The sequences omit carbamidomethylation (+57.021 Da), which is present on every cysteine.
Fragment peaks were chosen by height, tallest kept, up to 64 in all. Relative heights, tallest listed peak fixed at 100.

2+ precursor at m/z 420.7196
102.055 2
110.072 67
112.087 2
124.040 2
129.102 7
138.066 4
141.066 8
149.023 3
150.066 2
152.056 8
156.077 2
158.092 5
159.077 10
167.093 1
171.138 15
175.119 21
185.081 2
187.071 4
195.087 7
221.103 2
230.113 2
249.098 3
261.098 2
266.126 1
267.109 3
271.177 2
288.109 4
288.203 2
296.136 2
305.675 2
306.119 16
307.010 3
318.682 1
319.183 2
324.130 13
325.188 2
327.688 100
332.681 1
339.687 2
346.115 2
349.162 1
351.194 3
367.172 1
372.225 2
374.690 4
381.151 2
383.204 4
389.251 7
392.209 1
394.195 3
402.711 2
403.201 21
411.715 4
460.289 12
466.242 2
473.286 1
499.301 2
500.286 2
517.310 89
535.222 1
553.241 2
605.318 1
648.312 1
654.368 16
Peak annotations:
175.119 → y1 +R
288.203 → y2 +I
389.251 → y3 +T
460.289 → y4 +A
517.310 → y5 +G
654.368 → y6 +H
327.688 → y6++
392.209 → y7++ +E
187.071 → b2 +GE
324.130 → b3 +H
381.151 → b4 +G
553.241 → b6 +AT
158.092 → y1-NH3
271.177 → y2-NH3
372.225 → y3-NH3
499.301 → y5-H2O
500.286 → y5-NH3
318.682 → y6-H2O++
383.204 → y7-H2O++
306.119 → b3-H2O
535.222 → b6-H2O
648.312 → b7-H2O
159.077 → a2
296.136 → a3
411.715 → precursor-H2O++
167.093 → int HG-CO
195.087 → int HG
230.113 → int GAT
249.098 → int EH-H2O
266.126 → int HGA
267.109 → int EH
367.172 → int HGAT
102.055 → imm(E)
110.072 → imm(H)
112.087 → imm(R-NH3)
Interpretation: GEHGATIR (firm)
Chemical formula: C34H57N13O12 | Monoisotopic mass: 839.4250 Da | Mass error: -0.4 ppm | Matched intensity: 79% | Bond coverage: 7 of 7 | Species: Burkholderia thailandensis | Precursor neutral mass: 839.425 Da

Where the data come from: The study's record names Homo sapiens and Burkholderia thailandensis. Click reaction with biotin-alkyne and streptavidin enrichment; short SDS-PAGE lane cut into 10 bands, in-gel trypsin digestion; nanoLC C18 coupled to Q Exactive, data-dependent top-15, label-free spectral counting. Protein cleavage by trypsin. Spectra from Q Exactive.